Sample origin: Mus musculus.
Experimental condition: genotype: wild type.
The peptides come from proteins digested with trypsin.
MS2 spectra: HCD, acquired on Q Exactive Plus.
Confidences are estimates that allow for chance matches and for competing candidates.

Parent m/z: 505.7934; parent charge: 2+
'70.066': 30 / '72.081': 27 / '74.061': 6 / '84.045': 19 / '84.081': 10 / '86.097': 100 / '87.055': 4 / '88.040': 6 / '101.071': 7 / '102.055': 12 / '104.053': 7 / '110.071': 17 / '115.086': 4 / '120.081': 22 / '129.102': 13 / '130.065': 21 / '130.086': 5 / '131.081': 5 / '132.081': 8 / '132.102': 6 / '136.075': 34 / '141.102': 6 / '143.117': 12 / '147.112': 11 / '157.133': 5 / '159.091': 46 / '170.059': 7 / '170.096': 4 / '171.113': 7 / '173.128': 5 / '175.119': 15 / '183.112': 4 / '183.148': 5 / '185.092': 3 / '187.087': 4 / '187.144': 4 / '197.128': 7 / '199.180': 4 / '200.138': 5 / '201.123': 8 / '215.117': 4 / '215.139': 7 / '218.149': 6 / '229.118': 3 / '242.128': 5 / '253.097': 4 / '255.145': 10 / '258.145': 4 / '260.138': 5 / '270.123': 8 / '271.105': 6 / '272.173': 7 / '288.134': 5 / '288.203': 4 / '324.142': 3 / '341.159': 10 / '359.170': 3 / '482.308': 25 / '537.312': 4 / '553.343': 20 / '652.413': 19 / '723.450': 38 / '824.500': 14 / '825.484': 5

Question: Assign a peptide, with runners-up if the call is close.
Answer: WTAVAPLPR [confident, 99%]

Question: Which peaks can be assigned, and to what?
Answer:
immonium P 70.066
immonium V 72.081
immonium T 74.061
immonium L/I 86.097
int. AV-CO 143.117
immonium W 159.091
int. AV 171.113
y(1)+ 175.119
y(2)-NH3+ 255.145
a(2)+ 260.138
b(2)-H2O+ 270.123
y(2)+ 272.173
b(2)+ 288.134
b(3)-H2O+ 341.159
b(3)+ 359.170
y(4)+ 482.308
y(5)+ 553.343
y(6)+ 652.413
y(7)+ 723.450
y(8)+ 824.500

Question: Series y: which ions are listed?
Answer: y1, y2, y4, y5, y6, y7 and y8.

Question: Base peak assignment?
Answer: That peak, m/z 86.097, is immonium L/I: the immonium ion of leucine or isoleucine.